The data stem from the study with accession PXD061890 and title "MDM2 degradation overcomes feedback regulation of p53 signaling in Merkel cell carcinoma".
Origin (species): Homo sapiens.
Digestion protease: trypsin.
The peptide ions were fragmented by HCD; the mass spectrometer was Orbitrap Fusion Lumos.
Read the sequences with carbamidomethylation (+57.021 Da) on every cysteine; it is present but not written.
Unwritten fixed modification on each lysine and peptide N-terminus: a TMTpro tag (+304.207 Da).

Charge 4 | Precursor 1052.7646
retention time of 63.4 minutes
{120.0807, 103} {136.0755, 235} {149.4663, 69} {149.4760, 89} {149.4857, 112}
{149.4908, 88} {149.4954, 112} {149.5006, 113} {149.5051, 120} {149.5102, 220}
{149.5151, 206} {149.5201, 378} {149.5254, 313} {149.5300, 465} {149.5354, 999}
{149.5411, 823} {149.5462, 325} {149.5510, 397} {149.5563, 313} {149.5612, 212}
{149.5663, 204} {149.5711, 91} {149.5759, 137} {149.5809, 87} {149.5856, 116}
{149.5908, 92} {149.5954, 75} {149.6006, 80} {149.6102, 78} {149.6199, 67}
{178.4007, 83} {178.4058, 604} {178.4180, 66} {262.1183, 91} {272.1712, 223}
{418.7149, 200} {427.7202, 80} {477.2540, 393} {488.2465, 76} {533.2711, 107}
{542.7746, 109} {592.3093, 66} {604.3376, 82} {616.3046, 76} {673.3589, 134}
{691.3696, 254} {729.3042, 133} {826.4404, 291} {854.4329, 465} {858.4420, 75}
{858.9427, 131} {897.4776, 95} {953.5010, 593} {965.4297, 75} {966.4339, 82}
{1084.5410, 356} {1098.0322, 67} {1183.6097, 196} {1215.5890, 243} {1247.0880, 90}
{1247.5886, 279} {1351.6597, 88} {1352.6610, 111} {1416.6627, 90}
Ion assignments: y2 (272.1712) | y4 (488.2465) | y5 (616.3046) | y7 (826.4404) | y8 (897.4776) | y23²⁺ (1247.0880) | b3 (604.3376) | b4 (691.3696) | b5 (854.4329) | b6 (953.5010) | b7 (1084.5410) | b8 (1183.6097) | y12-CH4SO (1351.6597) | b4-H2O (673.3589) | Imm-F (120.0807) | Imm-Y (136.0755) | y12-CH4SO iso1 (1352.6610)
Sequences that fit:
1. NANSYVMVGTFNLPSDGSAVDVHINM(+15.99)EQAPIQSEPR, probability 90%
Calculated mass: 4207.0275 Da
Matched intensity: 27%
Bonds covered: 12 of 35
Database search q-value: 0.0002
Protein match: Large proline-rich protein BAG6 (BAG6, P46379)
Location: 128-163
Neutral mass: 4207.029 Da
Stretches of unproven order: N1-N3, G9-L13, P14-Q28, P30-I31, S33-E34, P35-R36